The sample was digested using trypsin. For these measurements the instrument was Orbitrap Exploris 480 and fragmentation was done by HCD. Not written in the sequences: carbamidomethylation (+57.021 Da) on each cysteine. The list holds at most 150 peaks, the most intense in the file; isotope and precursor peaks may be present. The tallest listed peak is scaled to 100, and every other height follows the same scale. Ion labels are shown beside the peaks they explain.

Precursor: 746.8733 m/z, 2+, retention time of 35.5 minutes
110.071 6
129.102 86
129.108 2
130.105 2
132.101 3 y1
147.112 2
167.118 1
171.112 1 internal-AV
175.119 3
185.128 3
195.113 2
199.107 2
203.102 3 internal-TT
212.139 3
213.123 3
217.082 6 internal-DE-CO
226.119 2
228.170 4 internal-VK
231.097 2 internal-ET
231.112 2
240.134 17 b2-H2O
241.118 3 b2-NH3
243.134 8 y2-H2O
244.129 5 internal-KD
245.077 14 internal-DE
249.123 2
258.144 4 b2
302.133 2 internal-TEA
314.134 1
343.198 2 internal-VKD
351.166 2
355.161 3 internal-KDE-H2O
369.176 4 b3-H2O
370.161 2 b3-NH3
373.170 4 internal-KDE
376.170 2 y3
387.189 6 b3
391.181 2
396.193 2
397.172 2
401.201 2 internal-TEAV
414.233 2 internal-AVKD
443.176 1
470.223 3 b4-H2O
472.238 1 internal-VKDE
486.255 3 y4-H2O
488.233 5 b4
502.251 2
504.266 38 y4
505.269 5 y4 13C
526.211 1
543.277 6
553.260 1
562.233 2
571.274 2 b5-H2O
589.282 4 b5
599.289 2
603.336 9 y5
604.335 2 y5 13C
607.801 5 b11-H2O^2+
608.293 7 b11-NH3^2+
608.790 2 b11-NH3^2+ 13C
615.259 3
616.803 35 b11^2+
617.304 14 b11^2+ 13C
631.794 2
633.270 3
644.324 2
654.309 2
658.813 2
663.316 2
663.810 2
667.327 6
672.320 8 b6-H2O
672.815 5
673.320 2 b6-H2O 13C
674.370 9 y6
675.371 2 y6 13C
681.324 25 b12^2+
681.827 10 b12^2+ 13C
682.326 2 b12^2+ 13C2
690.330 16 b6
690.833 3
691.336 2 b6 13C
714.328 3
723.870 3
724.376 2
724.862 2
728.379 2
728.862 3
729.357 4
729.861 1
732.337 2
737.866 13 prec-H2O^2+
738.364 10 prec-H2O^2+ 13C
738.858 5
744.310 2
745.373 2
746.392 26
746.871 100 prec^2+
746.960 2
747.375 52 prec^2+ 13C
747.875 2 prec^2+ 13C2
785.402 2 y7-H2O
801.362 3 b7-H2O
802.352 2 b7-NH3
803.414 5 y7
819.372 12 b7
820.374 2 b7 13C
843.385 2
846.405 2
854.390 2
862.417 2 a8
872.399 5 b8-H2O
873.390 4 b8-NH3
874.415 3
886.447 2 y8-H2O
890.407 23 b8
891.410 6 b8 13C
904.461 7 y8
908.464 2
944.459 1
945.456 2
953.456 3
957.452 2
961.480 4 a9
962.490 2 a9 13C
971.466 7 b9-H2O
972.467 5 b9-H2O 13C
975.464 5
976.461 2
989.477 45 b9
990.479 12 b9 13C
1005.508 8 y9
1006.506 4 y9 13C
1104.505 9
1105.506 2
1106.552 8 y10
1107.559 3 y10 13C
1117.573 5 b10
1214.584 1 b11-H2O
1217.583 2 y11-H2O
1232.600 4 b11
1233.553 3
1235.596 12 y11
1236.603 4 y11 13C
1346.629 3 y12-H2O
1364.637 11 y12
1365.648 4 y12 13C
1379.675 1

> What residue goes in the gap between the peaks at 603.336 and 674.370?
The distance between the peaks is 71.034, which fits the residue mass of alanine (A), 71.037.

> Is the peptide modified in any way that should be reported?
No, none to report.

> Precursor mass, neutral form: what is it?
(m/z − 1.00728) × 2 = 1491.732 Da.

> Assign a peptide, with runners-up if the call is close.
KEETTTEAVKDEL (99%)

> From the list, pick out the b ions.
b2, b3, b4, b5, b6, b7, b8, b9, b10, b11 and b12.

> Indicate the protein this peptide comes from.
Protein disulfide-isomerase (DARMORV10_A08P28820.1, A0A817A6P2, Brassica napus), residues 517 to 529 (other genes whose proteins hold it: 3).